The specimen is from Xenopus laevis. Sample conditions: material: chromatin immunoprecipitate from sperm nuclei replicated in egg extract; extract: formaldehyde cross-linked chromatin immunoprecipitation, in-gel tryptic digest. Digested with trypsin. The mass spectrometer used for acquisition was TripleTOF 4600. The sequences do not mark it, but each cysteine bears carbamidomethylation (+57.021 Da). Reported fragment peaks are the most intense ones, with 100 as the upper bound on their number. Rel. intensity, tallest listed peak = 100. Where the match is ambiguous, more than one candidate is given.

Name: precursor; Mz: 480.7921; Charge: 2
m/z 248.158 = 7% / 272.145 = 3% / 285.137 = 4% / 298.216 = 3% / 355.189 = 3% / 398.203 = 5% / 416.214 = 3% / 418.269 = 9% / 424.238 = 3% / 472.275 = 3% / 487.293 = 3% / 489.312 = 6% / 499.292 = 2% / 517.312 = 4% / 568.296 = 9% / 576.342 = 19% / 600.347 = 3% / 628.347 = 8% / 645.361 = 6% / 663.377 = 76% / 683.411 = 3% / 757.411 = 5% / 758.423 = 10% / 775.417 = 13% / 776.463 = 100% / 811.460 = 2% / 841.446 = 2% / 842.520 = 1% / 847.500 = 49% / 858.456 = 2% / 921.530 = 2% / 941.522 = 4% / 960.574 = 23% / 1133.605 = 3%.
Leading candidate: IAISSAGITK
Confidence: 0.99
Theoretical neutral mass: 959.5651 Da | Mass error: +4.7 ppm | Matched intensity: 69% | Bonds covered: 7 of 9 | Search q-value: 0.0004
Assignments:
b3: 298.216
y4: 418.269
b5: 472.275
y5: 489.312
y6: 576.342
b7: 600.347
y7-H2O: 645.361
y7: 663.377
y8: 776.463
y9: 847.500